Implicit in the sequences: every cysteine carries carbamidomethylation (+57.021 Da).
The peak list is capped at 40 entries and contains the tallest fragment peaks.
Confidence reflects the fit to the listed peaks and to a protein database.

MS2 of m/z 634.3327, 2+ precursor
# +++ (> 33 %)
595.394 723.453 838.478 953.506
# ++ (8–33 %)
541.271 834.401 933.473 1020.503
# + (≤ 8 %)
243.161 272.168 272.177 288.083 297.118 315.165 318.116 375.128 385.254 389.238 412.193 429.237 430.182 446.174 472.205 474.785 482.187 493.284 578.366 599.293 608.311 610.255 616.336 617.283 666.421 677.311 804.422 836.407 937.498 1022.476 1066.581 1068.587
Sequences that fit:
1) NSLDDGAPLLPR - almost certain
Mods: none | Formula: C54H90N16O19 | Calculated monoisotopic mass: 1266.6568 Da | Share of listed intensity explained: 58% | Bonds covered: 8 of 11 | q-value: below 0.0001 | From protein: Uncharacterized membrane protein C3B8.06 (SPBC3B8.06, O59714) | Residues: 146-157 | Species: Schizosaccharomyces pombe | Observed mass: 1266.651 Da
Annotated peaks: y5 = 595.394; y8 = 838.478; y7 = 723.453; y9 = 953.506; int. DDG = 288.083; y3 = 385.254; b3 = 315.165; y5-NH3 = 578.366; y6 = 666.421; y2 = 272.168; y10 = 1066.581
Probably co-isolated: FVSVMDAQLEK, charge 2, m/z 633.82; its peaks: y3 = 389.238; y7 = 834.401; y8 = 933.473; y9 = 1020.503

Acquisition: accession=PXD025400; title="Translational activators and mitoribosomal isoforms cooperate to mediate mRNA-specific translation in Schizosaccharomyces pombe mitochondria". Biological source: Schizosaccharomyces pombe 927. Experimental condition: material: mitochondria; extract: anti-cMyc immunoprecipitate. Proteins were subjected to digestion with trypsin. The mass spectrometer was timsTOF Pro.